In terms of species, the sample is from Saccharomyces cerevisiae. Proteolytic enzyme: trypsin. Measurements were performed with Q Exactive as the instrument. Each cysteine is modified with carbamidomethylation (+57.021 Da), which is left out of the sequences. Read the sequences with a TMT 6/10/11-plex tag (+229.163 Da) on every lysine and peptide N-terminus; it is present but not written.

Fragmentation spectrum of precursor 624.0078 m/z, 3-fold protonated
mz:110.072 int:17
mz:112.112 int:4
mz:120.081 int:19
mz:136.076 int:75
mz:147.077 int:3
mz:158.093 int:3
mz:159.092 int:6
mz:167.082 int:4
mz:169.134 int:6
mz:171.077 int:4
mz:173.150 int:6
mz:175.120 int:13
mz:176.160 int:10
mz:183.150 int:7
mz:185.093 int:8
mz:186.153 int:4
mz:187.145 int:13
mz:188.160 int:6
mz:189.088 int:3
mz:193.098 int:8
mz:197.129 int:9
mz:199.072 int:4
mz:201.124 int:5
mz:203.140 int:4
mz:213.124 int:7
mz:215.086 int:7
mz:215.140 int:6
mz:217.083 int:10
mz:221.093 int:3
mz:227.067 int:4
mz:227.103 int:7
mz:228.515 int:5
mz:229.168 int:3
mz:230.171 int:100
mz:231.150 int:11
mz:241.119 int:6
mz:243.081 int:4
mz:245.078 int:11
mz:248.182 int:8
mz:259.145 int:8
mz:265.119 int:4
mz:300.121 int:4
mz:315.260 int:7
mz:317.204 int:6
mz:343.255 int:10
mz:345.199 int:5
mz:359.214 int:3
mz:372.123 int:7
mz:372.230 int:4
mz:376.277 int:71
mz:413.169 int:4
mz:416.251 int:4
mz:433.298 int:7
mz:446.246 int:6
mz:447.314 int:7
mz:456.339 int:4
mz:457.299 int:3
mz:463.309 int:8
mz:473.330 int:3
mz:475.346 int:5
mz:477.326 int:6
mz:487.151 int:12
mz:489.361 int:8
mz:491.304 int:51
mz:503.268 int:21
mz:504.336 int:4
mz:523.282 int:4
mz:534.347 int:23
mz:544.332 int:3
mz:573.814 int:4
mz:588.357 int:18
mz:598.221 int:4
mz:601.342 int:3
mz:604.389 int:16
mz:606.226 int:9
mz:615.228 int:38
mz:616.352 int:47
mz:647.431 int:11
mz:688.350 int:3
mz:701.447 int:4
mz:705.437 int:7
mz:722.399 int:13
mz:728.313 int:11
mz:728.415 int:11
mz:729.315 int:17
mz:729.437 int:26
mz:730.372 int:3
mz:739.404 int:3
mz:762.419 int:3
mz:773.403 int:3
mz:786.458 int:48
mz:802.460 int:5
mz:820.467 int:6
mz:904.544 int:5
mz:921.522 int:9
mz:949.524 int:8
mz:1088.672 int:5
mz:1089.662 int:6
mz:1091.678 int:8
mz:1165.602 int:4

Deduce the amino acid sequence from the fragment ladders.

Since the precursor at m/z 624.0078 has charge 3+, its neutral mass is 1869.002 Da.

y series, read from the C-terminus, beginning at water plus a proton (19.018):
y1 376.277: +357.259 = K(+229.16)
y2 491.304: +115.027 = D
y3 604.389: +113.085 = L/I
y4 705.437: +101.048 = T
y5 820.467: +115.030 = D
Subtracting the last y ion from MH+: 1049.54 = a gap that this step does not resolve

b ladder as read from the N-terminus, with a proton (1.007) as the base:
b1 317.204: +316.197 = S with the terminal +229.16
b2 446.246: +129.042 = E
b3 503.268: +57.022 = G
b4 616.352: +113.084 = L/I
b5 729.437: +113.085 = L/I
b6 786.458: +57.021 = G
b7 949.524: +163.066 = Y
b9 1165.602: +216.078 = possibly D + T, or E + S

Joining the ladders at b 949.524 and y 820.467: 101.03 = T

Peptide: SEGLLGYTDTIDK | calculated mass: 1869.014 Da. Telling L from I takes more than these masses.

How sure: 99%
Annotated peaks: 376.277 [y1]; 491.304 [y2]; 604.389 [y3]; 705.437 [y4]; 820.467 [y5]; 317.204 [b1]; 446.246 [b2]; 503.268 [b3]; 616.352 [b4]; 729.437 [b5]; 786.458 [b6]; 949.524 [b7]; 1165.602 [b9]; 802.460 [y5-18]; 588.357 [a4]; 701.447 [a5]; 921.522 [a7]; 136.076 [Imm-Y]; 230.171 [tag ion]